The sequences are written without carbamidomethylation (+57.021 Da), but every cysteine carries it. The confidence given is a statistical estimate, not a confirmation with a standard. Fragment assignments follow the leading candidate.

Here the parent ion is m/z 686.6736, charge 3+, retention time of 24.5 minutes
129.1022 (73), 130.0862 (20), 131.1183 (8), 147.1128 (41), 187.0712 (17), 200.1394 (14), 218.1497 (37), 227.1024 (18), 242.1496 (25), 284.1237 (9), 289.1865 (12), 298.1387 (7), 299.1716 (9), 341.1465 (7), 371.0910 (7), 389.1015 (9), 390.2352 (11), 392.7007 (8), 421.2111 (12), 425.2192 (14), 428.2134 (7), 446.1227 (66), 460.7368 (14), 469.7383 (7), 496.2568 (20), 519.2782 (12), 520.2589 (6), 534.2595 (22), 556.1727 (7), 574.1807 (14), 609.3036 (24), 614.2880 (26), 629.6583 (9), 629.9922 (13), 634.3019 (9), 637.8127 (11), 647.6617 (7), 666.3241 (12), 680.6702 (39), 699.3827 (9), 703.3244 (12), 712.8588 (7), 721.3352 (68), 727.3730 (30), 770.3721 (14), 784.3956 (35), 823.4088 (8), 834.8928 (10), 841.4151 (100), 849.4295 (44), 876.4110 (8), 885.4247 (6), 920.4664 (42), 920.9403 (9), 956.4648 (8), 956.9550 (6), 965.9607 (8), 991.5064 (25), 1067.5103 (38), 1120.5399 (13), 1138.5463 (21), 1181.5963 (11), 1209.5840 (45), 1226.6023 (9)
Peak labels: 129.1022: y1-H2O+; 130.0862: y1-NH3+; 147.1128: y1+; 200.1394: y2-H2O+; 218.1497: y2+; 227.1024: int. PE; 242.1496: int. QL; 284.1237: int. GPE; 289.1865: y3+; 298.1387: int. PEA; 299.1716: int. QLG; 341.1465: int. GGPE; 390.2352: y4+; 392.7007: b7++; 421.2111: b8++; 425.2192: y8++; 460.7368: y9++; 469.7383: b9++; 496.2568: y10++; 519.2782: y5+; 534.2595: b10++; 609.3036: y12++; 614.2880: b5+; 629.6583: y19+++; 629.9922: y19+++ isotope; 634.3019: y6+; 637.8127: y13++; 666.3241: y14++; 680.6702: precursor-H2O+++; 703.3244: y7-H2O+; 712.8588: b14++; 721.3352: y7+; 727.3730: b6+; 770.3721: b15++; 784.3956: b7+; 823.4088: b8-H2O+; 834.8928: b16++; 841.4151: b8+; 849.4295: y8+; 876.4110: b17-H2O++; 885.4247: b17++; 920.4664: y9+; 920.9403: b18++; 991.5064: y10+; 1067.5103: b10+; 1120.5399: y11+; 1138.5463: b11+; 1181.5963: a12+; 1209.5840: b12+
Putative IDs:
  (ac)-ESRAQLGGPEAAKSDETAAK (confidence 99%)
Modifications: acetylation on the N-terminus
Molecular formula: C84H140N26O34
Theoretical neutral mass: 2057.0025 Da
Error: -1.7 ppm
Share of listed intensity explained: 85%
Backbone bonds with an ion: 16 of 19
Protein: Heat shock protein beta-1 (HSPB1, P04792)
Location: 186-205
Species: Homo sapiens
Neutral mass: 2056.999 Da

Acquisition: Species sampled: Homo sapiens. Fragmentation was carried out by HCD.